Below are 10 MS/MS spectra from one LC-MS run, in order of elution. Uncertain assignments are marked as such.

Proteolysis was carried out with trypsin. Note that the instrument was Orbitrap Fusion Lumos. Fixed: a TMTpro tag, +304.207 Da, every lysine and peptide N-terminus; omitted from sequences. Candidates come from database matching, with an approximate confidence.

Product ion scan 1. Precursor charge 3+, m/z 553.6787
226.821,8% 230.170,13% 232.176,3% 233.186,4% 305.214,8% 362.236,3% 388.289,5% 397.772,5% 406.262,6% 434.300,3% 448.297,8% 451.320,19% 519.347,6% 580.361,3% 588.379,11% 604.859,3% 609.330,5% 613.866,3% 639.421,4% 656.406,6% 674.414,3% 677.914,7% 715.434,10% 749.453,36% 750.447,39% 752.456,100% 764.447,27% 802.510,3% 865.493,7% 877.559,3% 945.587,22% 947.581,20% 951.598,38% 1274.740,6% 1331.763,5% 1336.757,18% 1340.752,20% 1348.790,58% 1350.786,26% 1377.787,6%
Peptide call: GKTPSEK
Conf.: high
Calculated mass: 1658.0185 Da; Measured neutral mass: 1658.014 Da
Fragment annotation: 305.214 = intact tag | 362.236 = b1 | 397.772 = b2^2 | 448.297 = b3^2 | 451.320 = y1 | 580.361 = y2 | 604.859 = b6^2 | 764.447 = y4 | 865.493 = y5

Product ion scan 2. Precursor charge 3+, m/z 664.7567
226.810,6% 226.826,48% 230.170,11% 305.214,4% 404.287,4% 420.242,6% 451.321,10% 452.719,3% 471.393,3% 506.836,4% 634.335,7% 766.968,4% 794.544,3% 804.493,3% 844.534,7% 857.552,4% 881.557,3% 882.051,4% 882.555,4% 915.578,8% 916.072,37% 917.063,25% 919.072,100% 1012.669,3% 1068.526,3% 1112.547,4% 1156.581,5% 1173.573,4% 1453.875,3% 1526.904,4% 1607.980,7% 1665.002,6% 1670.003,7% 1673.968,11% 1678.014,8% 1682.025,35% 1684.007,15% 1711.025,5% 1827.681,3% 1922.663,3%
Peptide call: GKADKEK
Conf.: high
Calculated mass: 1991.2522 Da; Measured neutral mass: 1991.248 Da
Fragment annotation: 305.214 = intact tag | 451.321 = y1 | 506.836 = y3^2 | 794.544 = b2 | 1012.669 = y3

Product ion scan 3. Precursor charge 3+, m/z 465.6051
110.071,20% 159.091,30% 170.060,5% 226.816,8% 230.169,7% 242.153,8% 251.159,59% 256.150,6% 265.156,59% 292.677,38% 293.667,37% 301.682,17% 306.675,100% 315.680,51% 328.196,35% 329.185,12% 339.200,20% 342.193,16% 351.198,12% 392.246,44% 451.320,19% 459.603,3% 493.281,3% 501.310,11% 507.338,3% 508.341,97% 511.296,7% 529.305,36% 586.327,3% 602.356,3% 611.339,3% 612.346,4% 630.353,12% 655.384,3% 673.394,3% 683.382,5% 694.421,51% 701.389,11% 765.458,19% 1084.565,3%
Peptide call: SHTAWGK
Conf.: very high
Calculated mass: 1393.7963 Da; Measured neutral mass: 1393.793 Da
Fragment annotation: 110.071 = imm. H | 159.091 = imm. W | 256.150 = b2-18^2 | 265.156 = b2^2 | 306.675 = b3-18^2 | 315.680 = b3^2 | 339.200 = y3-17^2 | 342.193 = b4-18^2 | 351.198 = b4^2 | 392.246 = b1 | 451.320 = y1 | 459.603 = p-18^3 | 493.281 = y6-18^2 | 501.310 = a2 | 508.341 = y2 | 511.296 = b2-18 | 529.305 = b2 | 602.356 = a3 | 612.346 = b3-18 | 630.353 = b3 | 673.394 = a4 | 683.382 = b4-18 | 694.421 = y3 | 701.389 = b4 | 765.458 = y4

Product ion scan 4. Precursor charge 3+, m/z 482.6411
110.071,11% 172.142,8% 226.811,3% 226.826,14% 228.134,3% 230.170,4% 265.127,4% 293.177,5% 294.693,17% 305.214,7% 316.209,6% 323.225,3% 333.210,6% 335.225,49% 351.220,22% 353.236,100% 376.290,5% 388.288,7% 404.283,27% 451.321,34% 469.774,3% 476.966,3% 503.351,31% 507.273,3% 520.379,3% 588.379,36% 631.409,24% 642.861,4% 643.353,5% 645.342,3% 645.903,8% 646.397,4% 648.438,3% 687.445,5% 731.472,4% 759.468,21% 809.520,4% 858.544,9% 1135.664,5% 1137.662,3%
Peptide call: VVQQVHK
Conf.: very high
Calculated mass: 1444.9011 Da; Measured neutral mass: 1444.901 Da
Fragment annotation: 110.071 = imm. H | 228.134 = internal VQ | 294.693 = y2^2 | 305.214 = intact tag | 376.290 = a1 | 404.283 = b1 | 451.321 = y1 | 476.966 = p-17^3 | 503.351 = b2 | 588.379 = y2 | 631.409 = b3 | 687.445 = y3 | 731.472 = a4 | 759.468 = b4 | 858.544 = b5

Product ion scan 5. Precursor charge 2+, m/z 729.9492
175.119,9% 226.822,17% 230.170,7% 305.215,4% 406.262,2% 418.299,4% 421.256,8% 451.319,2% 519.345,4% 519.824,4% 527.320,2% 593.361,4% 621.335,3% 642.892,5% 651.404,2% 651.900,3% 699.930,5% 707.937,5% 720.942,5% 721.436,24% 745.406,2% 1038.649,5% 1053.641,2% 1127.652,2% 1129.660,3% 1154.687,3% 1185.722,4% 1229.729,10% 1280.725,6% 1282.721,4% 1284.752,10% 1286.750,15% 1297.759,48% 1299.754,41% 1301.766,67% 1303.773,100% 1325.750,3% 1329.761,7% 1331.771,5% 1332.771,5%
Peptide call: TKAEFVR
Conf.: high
Calculated mass: 1457.8851 Da; Measured neutral mass: 1457.884 Da
Fragment annotation: 175.119 = y1 | 305.215 = intact tag | 406.262 = b1 | 421.256 = y3 | 519.824 = b4^2 | 527.320 = y6^2 | 593.361 = b5^2 | 621.335 = y5 | 642.892 = b6^2 | 720.942 = p-18^2 | 721.436 = p-17^2 | 1038.649 = b4 | 1053.641 = y6 | 1185.722 = b5

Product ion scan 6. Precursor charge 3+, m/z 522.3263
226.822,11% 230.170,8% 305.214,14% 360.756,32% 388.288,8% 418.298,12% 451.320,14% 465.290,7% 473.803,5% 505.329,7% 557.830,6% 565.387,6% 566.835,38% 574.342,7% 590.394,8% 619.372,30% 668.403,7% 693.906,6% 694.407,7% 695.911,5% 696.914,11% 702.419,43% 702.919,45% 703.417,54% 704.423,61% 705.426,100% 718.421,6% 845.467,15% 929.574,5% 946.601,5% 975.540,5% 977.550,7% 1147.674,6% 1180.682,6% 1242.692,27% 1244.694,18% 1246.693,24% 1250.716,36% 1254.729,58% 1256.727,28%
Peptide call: LSNPELRK
Conf.: very high
Calculated mass: 1563.9594 Da; Measured neutral mass: 1563.957 Da
Fragment annotation: 305.214 = intact tag | 360.756 = y3^2 | 418.298 = b1 | 451.320 = y1 | 465.290 = y5-17^2 | 473.803 = y5^2 | 505.329 = b2 | 557.830 = b7^2 | 574.342 = y7^2 | 590.394 = y2-17 | 619.372 = b3 | 845.467 = b5 | 929.574 = y5-17 | 946.601 = y5 | 1147.674 = y7

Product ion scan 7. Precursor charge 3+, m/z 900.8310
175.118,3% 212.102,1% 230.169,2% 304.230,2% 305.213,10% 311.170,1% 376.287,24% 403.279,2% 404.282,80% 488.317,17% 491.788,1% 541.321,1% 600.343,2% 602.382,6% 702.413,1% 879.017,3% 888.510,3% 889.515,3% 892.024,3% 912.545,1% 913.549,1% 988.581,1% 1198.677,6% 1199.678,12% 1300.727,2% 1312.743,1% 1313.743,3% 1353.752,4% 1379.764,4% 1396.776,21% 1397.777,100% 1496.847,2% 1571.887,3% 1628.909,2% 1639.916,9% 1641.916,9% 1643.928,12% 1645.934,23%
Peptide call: TQGVTAVIENTAGQGSNLGFK
Conf.: low
Measured neutral mass: 2699.471 Da
Fragment annotation: 305.213 = intact tag | 1300.727 = b10-17
Another precursor seems to contribute: VPTPNVSVVDLTVR, 2+, precursor 900.53. Ions: 175.118 = y1 | 488.317 = y4 | 602.382 = b3 | 702.413 = y6 | 888.510 = y8 | 912.545 = b6 | 1198.677 = y11 | 1312.743 = b10 | 1396.776 = y13

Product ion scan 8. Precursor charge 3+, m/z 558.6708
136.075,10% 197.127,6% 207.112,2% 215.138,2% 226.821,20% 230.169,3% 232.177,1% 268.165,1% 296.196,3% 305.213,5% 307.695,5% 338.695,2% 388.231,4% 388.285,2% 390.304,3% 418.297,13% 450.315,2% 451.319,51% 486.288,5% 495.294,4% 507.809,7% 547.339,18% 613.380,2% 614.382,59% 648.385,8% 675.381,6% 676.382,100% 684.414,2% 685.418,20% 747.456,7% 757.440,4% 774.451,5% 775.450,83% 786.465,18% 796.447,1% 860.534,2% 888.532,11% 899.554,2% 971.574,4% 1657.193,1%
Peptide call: LEEVLTAYK
Conf.: very high
Calculated mass: 1672.9897 Da; Measured neutral mass: 1672.991 Da
Fragment annotation: 136.075 = imm. Y | 197.127 = internal LT-18 | 215.138 = internal LT | 305.213 = intact tag | 307.695 = y2^2 | 390.304 = a1 | 418.297 = b1 | 451.319 = y1 | 547.339 = b2 | 614.382 = y2 | 648.385 = a3 | 676.382 = b3 | 685.418 = y3 | 747.456 = a4 | 757.440 = b4-18 | 775.450 = b4 | 786.465 = y4 | 860.534 = a5 | 888.532 = b5 | 899.554 = y5 | 971.574 = b6-18

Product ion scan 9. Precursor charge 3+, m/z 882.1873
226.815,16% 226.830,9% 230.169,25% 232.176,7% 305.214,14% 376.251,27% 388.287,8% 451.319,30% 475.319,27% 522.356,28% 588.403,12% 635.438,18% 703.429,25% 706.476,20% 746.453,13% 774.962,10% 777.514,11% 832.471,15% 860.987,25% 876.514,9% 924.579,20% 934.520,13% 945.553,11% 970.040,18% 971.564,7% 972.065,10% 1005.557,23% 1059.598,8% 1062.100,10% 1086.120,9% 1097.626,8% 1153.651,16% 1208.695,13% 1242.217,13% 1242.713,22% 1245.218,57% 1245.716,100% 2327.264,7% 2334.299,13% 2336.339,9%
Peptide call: AVLDELNKGGDFAALAK
Conf.: very high
Calculated mass: 2643.5417 Da; Measured neutral mass: 2643.540 Da
Fragment annotation: 305.214 = intact tag | 376.251 = b1 | 451.319 = y1 | 475.319 = b2 | 522.356 = y2 | 588.403 = b3 | 635.438 = y3 | 703.429 = b4 | 706.476 = y4 | 746.453 = b8^2 | 774.962 = b9^2 | 777.514 = y5 | 832.471 = b5 | 860.987 = b11^2 | 876.514 = p-17^3 | 924.579 = y6 | 934.520 = b12^2 | 945.553 = b6 | 970.040 = b13^2 | 971.564 = y13^2 | 972.065 = y13^2 iso1 | 1005.557 = b14^2 | 1059.598 = b7 | 1062.100 = b15^2 | 1097.626 = b16^2 | 1153.651 = y9

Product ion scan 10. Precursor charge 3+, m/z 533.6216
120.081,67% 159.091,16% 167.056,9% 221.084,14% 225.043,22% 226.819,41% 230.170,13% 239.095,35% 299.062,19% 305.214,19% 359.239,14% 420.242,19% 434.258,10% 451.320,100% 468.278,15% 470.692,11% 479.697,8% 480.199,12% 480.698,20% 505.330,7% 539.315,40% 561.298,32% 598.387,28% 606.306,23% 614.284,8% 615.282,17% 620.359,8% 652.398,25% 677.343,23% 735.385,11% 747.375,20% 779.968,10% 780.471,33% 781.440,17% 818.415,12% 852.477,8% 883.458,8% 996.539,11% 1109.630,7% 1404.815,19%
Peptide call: YALEAWSDALR
Conf.: very high
Calculated mass: 1597.8425 Da; Measured neutral mass: 1597.843 Da
Fragment annotation: 159.091 = imm. W | 305.214 = intact tag | 359.239 = y3 | 468.278 = b1 | 539.315 = b2 | 561.298 = y5 | 652.398 = b3 | 747.375 = y6 | 781.440 = b4 | 818.415 = y7 | 852.477 = b5